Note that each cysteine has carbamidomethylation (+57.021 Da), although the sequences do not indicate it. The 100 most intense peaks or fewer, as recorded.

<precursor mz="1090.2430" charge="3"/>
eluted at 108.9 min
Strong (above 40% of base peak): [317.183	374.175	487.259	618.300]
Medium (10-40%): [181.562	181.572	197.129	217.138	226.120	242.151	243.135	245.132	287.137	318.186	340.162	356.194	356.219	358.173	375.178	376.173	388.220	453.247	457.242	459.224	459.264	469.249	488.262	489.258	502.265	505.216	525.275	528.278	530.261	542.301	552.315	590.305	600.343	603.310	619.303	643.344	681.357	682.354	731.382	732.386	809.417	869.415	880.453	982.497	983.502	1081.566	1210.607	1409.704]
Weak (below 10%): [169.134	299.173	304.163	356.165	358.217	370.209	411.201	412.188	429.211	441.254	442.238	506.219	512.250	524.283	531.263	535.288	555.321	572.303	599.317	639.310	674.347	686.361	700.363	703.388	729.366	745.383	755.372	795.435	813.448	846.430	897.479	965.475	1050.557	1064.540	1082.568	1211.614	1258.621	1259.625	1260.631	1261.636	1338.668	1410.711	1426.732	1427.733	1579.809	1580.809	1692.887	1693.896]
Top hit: MIEIMLPVFDAPQNLVEQAK(ac)LTAATNAK(ac)Q [0.40]; alternatively other [0.60]
Neutral mass: 3267.707 Da
Ion assignments:
a2	217.14
b2	245.13
int. ATN	287.14
y2-H2O	299.17
y2	317.18
y2 M+1	318.19
int. PQN	340.16
b3-H2O	356.17
int. QNL	356.19
int. IEI	356.22
int. AATN	358.17
int. IML	358.22
y3-H2O	370.21
b3	374.18
b3 M+1	375.18
y3	388.22
int. APQN	411.20
int. MLPV	441.25
int. PQNL	453.25
int. TNAK(ac)	457.24
int. PVFD	459.22
a4	459.26
b4-H2O	469.25
b4	487.26
b4 M+1	488.26
y4	502.27
int. PVFDA	530.26
int. PVFDA M+1	531.26
int. PQNLV	552.32
a5	590.31
y5	603.31
b5	618.30
b5 M+1	619.30
y6	674.35
int. PQNLVE	681.36
int. PQNLVE M+1	682.35
a6	703.39
b6	731.38
b6 M+1	732.39
y7	745.38
y8	846.43
b11	1260.63
b11 M+1	1261.64

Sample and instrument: The sample material stems from Saccharomyces cerevisiae. Sample details: material: cells; medium: medium lacking leucine and uracil. Enzyme used for proteolysis: trypsin. MS2 spectra: HCD, acquired on Orbitrap Eclipse.